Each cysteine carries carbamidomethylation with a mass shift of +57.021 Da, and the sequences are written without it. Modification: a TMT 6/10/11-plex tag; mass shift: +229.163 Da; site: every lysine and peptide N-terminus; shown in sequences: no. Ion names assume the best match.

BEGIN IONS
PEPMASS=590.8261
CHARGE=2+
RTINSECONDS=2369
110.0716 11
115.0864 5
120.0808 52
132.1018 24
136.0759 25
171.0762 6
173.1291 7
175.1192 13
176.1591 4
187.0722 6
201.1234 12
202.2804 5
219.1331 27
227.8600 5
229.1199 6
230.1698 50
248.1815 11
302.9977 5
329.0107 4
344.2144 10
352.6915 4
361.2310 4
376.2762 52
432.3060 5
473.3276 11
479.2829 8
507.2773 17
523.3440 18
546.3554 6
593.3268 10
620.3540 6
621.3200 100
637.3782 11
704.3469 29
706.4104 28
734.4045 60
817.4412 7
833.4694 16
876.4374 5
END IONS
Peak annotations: 132.1018 y1 +L, 219.1331 y2 +S, 344.2144 b1 +N, 507.2773 b2 +Y, 621.3200 b3 +N, 734.4045 b4 +L, 833.4694 b5 +V, 201.1234 y2-H2O, 479.2829 a2, 593.3268 a3, 706.4104 a4, 229.1199 internal-VE, 136.0759 imm Y, 230.1698 cleaved tag
Top hit: NYNLVESL
Certainty: confident
Modified residues: only the fixed ones
Monoisotopic mass: 1179.6338 Da
Intensity explained: 57%
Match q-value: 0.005
Protein match: Heparin cofactor 2 (SERPIND1, P05546)
Taxon: Homo sapiens
Precursor neutral mass: 1179.638 Da
Cleavage: one end was not made by the enzyme
Order taken from the database: none

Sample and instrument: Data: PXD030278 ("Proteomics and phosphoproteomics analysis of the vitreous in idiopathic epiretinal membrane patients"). Biological source: Homo sapiens. Experimental condition: material: vitreous humor. Digest: trypsin. Note that the data were acquired on Orbitrap Exploris 480 with HCD fragmentation.